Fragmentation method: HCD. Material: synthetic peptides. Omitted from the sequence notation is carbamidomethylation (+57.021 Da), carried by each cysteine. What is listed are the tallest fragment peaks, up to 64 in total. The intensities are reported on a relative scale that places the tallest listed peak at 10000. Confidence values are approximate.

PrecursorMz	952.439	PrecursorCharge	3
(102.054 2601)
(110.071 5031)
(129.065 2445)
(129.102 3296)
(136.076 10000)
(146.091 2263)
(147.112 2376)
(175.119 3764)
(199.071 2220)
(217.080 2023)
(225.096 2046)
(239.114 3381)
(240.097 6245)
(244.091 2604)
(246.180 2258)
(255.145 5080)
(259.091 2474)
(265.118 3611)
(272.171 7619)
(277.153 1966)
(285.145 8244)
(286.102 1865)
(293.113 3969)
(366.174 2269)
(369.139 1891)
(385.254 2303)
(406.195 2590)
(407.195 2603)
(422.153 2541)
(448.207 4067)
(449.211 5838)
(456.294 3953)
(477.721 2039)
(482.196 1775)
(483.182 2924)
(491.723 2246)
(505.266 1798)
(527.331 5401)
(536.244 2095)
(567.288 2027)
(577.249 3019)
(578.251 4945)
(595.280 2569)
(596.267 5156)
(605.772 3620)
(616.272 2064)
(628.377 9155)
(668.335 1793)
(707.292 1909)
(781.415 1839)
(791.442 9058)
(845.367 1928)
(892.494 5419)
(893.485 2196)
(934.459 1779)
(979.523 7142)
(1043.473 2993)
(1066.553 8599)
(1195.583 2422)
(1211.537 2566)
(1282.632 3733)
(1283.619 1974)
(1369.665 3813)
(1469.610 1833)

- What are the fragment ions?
  - 175.119: y1 +R
- 272.171: y2 +P
- 385.254: y3 +L
- 456.294: y4 +A
- 527.331: y5 +A
- 628.377: y6 +T
- 791.442: y7 +Y
- 892.494: y8 +T
- 979.523: y9 +S
- 1066.553: y10 +S
- 1195.583: y11 +E
- 1282.632: y12 +S
- 1369.665: y13 +S
- 255.145: y2-NH3
- 239.114: b2-H2O
- 240.097: b2-NH3
- 369.139: b3-NH3
- 482.196: b4-H2O
- 483.182: b4-NH3
- 595.280: b5-H2O
- 596.267: b5-NH3
- 845.367: b7-H2O
- 491.723: b8-H2O^2
- 1211.537: b10-NH3
- 605.772: b10-H2O^2
- 1469.610: b12-NH3
- 199.071: ES-H2O internal
- 217.080: ES internal
- 225.096: SH internal
- 244.091: EN internal
- 259.091: EE internal
- 265.118: TY internal
- 277.153: IY internal
- 366.174: HLD internal
- 407.195: YTAA internal
- 102.054: imm(E)
- 110.071: imm(H)
- 136.076: imm(Y)

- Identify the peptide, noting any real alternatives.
  QQENIYSHLDEESSESSTYTAALPR - almost certain

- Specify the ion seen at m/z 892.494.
  m/z 892.494 is y8: the last 8 residues (TYTAALPR), charge 1+.